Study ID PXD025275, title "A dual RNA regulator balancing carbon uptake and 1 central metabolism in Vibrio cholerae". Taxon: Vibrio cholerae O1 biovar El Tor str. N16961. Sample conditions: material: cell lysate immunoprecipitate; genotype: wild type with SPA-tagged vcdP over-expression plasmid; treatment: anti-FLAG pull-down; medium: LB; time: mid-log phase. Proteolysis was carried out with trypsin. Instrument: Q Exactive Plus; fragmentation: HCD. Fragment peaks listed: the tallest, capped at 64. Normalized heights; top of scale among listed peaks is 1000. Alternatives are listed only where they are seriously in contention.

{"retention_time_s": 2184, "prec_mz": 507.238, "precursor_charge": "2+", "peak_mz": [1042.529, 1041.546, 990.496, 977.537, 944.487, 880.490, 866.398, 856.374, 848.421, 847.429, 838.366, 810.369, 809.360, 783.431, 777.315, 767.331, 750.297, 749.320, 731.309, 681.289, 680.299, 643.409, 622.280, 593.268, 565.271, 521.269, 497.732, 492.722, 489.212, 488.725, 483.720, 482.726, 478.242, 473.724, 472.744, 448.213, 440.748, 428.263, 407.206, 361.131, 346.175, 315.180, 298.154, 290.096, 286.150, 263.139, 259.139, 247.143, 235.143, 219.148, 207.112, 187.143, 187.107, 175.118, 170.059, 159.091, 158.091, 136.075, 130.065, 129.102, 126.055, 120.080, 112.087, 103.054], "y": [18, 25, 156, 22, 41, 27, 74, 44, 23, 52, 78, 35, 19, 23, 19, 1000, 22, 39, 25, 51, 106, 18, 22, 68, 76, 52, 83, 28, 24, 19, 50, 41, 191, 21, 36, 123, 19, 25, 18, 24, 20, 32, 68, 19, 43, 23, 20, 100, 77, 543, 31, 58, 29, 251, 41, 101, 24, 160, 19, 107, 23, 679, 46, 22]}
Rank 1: FVSSDAMTR, 99%
Modifications: none
Elemental formula: C42H68N12O15S
Calculated monoisotopic mass: 1012.4648 Da
Intensity explained: 61%
Peak assignments:
112.087 imm(R-NH3)
120.080 imm(F)
158.091 y1-NH3
175.118 y1
187.107 int VS
219.148 a2
247.143 b2
259.139 y2-NH3
290.096 int SSD
361.131 int SSDA
407.206 y3
478.242 y4
593.268 y5
680.299 y6
749.320 y7-H2O
750.297 y7-NH3
767.331 y7
866.398 y8